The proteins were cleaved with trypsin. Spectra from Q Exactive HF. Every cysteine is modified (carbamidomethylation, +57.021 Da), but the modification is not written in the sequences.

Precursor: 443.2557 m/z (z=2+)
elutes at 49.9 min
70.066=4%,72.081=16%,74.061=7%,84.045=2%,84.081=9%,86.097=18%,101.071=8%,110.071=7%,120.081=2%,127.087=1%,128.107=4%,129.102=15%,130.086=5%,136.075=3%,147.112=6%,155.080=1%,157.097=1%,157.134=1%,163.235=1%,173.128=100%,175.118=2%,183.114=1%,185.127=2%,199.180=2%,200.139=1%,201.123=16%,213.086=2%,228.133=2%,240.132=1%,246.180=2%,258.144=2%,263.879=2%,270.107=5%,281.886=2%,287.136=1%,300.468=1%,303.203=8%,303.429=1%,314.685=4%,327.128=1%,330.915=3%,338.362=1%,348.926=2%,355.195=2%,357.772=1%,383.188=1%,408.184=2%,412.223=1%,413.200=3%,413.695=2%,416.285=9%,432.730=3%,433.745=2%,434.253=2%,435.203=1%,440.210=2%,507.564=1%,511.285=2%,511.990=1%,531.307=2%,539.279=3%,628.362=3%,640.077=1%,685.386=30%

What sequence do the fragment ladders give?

Precursor at m/z 443.2557 and 2+, hence neutral mass 884.497 Da.

y ions, from the C-terminus, starting at water plus a proton (19.018):
y1 147.112: +128.094 = K
y2 246.180: +99.068 = V
y3 303.203: +57.023 = G
y4 416.285: +113.082 = L/I
y5 531.307: +115.022 = D
y6 628.362: +97.055 = P
y7 685.386: +57.024 = G
End of the y ladder to MH+: 200.12 = a gap (could be L/I + S, or T + V, in either order)

b series read N-terminus first; origin at a proton (1.007):
b2 201.123: +200.116 = a gap (could be L/I + S, or T + V, in either order)
b3 258.144: +57.021 = G
b4 355.195: +97.051 = P

The steps fix <200.116>GPDLGVK, where a mass stands for residues that they leave open. Mass does not tell L from I, so L stands for either.

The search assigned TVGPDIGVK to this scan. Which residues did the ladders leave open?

200.116 Da is TV, whose residues add up to 200.116.
The peptide's calculated mass is 884.497 Da.

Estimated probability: 0.99
Peak identities: {"y1+": 147.112, "y2+": 246.180, "y3+": 303.203, "y4+": 416.285, "y5+": 531.307, "y6+": 628.362, "y6++": 314.685, "y7+": 685.386, "b2+": 201.123, "b3+": 258.144, "b4+": 355.195, "y1-H2O+": 129.102, "y1-NH3+": 130.086, "b2-H2O+": 183.114, "b3-H2O+": 240.132, "a1+": 74.061, "a2+": 173.128, "p-H2O++": 434.253, "GP-CO internal": 127.087, "GP internal": 155.080, "VG internal": 157.097, "PD internal": 213.086, "GPD internal": 270.107, "GPDI internal": 383.188, "immonium P": 70.066, "immonium V": 72.081, "immonium K-NH3": 84.081, "immonium L/I": 86.097}